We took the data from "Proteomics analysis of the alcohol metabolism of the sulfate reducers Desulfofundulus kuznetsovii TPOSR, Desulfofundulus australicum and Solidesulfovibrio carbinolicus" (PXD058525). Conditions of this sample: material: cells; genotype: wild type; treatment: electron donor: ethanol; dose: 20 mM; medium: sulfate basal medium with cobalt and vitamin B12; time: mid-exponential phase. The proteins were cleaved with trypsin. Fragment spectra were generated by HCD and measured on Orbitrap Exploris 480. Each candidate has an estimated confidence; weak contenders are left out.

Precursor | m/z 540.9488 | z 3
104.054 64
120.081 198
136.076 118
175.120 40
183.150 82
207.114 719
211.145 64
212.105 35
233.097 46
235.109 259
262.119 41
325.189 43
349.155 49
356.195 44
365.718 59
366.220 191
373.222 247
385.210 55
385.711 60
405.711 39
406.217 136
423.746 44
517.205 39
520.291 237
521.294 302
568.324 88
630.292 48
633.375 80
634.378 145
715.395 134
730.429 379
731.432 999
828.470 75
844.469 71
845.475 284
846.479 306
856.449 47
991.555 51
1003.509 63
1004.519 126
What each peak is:
- immonium M, 104.054
- immonium F, 120.081
- immonium Y, 136.076
- a2, 233.097
- b4, 517.205
- y5, 568.324
- b5, 630.292
- y6, 715.395
- y7, 828.470
- y8, 991.555
Peptide: MEQQIYLFGLNHK, 0.90
Molecular formula: C74H113N19O20S
Monoisotopic mass: 1619.8130 Da
Bond coverage: 5 of 12
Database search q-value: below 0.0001
From protein: Glutamyl-tRNA reductase (hemA, A0A4P6HLU0)
Position in protein: 1-13
Observed mass: 1619.825 Da
Order not fixed by the main ion series: M1-Q4, G9-K13
Likely interfering peptide: SFNPLFPTR [z=2] - y1 175.120, b2 235.109, b3 349.155, y3 373.222, y4 520.291, y5 633.375, y6 730.429, y7 844.469